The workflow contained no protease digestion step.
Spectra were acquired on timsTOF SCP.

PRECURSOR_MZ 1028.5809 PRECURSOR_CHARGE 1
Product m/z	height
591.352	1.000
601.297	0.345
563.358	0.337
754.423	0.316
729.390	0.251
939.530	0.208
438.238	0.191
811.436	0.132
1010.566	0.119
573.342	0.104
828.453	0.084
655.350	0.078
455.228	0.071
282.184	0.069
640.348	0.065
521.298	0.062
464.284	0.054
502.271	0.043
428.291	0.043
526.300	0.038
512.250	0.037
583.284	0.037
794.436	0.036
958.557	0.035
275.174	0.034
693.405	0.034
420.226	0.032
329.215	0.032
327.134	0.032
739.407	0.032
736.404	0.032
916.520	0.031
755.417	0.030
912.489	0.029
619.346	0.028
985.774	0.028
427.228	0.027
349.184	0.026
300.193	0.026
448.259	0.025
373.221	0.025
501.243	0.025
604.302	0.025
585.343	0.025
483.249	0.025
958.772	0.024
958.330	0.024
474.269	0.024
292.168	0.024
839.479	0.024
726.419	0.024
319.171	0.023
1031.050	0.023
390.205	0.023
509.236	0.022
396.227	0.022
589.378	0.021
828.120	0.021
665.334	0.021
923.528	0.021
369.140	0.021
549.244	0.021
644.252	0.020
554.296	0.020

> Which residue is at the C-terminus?
A, alanine.

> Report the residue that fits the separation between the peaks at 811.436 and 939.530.
The peaks are 128.094 apart, matching lysine (K) with residue mass 128.095.

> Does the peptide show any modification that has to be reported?
Modifications to report: none.

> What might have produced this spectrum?
VTVKYYGKA - 99%

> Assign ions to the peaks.
ion	m/z
y3	275.174
y4	438.238
y5	601.297
y6	729.390
y7	828.453
b3	300.193
b4	428.291
b5	591.352
b6	754.423
b7	811.436
b8	939.530
y4-H2O	420.226
y8-NH3	912.489
b5-H2O	573.342
b6-H2O	736.404
b7-NH3	794.436
a5	563.358
a6	726.419
precursor-H2O	1010.566
internal KY	292.168
internal YY	327.134
internal TVK	329.215
internal YGK	349.184
internal KYY	455.228
internal KYYG	512.250
internal VKYY	554.296
b6 13C	755.417

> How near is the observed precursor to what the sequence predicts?
A theoretical m/z of 1028.5775 puts the error at +3.3 ppm.

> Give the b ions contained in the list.
b3, b4, b5, b6, b7 and b8.

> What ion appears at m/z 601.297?
That's y5 at m/z 601.297, in other words the last 5 residues (YYGKA), charge 1+.